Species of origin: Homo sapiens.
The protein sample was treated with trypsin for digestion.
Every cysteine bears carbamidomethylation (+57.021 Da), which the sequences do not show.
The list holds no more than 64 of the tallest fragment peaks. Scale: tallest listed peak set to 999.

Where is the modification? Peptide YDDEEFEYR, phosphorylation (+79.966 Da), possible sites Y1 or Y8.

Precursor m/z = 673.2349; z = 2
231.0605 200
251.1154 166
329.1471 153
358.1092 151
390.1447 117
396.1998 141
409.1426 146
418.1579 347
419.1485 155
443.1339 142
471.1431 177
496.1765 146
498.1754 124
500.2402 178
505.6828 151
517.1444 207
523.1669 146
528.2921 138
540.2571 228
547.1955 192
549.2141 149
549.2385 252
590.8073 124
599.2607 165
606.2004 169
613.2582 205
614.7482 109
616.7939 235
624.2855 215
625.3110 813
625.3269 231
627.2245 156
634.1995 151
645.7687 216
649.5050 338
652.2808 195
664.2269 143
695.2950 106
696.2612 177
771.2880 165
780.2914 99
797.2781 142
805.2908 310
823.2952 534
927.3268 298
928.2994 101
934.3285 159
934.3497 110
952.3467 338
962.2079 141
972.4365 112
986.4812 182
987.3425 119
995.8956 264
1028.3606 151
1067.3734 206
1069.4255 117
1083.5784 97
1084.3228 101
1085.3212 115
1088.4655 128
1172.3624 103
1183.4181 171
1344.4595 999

y5 at 823.2952, y6 at 952.3467 and y7 at 1067.3734 will fit Y8 but will not fit Y1. Result: site Y8, YDDEEFEY(+79.97)R.

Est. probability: 0.99
Explained peaks:
y3: 547.1955
y5: 823.2952
y6: 952.3467
y7: 1067.3734
b4: 523.1669
y5-H2O: 805.2908
y6-H2O: 934.3285
b5-H2O: 634.1995
p-H2O++: 664.2269